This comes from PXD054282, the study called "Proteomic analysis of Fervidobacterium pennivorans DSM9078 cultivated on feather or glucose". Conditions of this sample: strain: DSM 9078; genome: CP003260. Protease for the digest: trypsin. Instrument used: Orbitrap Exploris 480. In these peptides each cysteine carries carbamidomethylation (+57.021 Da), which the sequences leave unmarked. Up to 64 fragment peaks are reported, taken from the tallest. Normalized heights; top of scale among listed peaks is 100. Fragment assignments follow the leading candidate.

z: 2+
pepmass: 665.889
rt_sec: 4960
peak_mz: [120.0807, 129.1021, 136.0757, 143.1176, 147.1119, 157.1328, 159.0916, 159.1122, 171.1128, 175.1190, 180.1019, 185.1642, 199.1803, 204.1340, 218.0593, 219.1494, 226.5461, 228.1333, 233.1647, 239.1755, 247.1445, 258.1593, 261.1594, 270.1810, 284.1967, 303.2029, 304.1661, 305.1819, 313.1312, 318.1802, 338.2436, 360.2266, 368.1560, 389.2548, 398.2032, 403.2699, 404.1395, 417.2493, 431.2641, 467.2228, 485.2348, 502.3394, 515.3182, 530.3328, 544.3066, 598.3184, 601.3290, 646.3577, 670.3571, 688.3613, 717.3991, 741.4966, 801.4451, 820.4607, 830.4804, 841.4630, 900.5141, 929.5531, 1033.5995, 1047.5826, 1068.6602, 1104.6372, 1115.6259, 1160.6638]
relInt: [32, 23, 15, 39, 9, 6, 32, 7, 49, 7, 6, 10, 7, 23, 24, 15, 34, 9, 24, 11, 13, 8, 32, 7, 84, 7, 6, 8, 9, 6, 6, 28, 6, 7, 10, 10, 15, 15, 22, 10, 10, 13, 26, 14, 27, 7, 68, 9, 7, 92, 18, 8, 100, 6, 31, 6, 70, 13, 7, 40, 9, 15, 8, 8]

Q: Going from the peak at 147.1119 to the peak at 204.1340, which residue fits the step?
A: It works out to 57.0221, which fits glycine (G) (residue mass 57.0215).

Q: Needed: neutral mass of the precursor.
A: Subtract 1.00728 from the m/z and multiply the result by 2: 1329.763 Da.

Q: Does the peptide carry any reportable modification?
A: The answer is no.

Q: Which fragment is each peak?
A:
  801.45 y9
  688.36 y8
  284.20 b3
  900.51 y10
  601.33 y7
  171.11 b2
  1047.58 y11
  143.12 a2
  120.08 immonium F
  261.16 internal LF
  360.23 y4
  544.31 y6
  233.16 internal LF-CO
  129.10 y1-H2O
  204.13 y2
  431.26 b4
  219.15 internal FV-CO
  530.33 b5
  502.34 a5
  247.14 internal FV
  403.27 a4
  398.20 internal PSGVG
  147.11 y1
  1160.66 y12
  303.20 y3
  670.36 y8-H2O

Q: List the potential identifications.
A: GILFVISGPSGVGK
Estimated confidence: 99%

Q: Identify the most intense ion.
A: The ion at m/z 801.4451 is y9, corresponding to the last 9 residues (ISGPSGVGK), charge 1+.

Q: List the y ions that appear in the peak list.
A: y1, y2, y3, y4, y6, y7, y8, y9, y10, y11 and y12.

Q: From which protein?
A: Guanylate kinase (gmk, H9UER8), residues 16 to 29.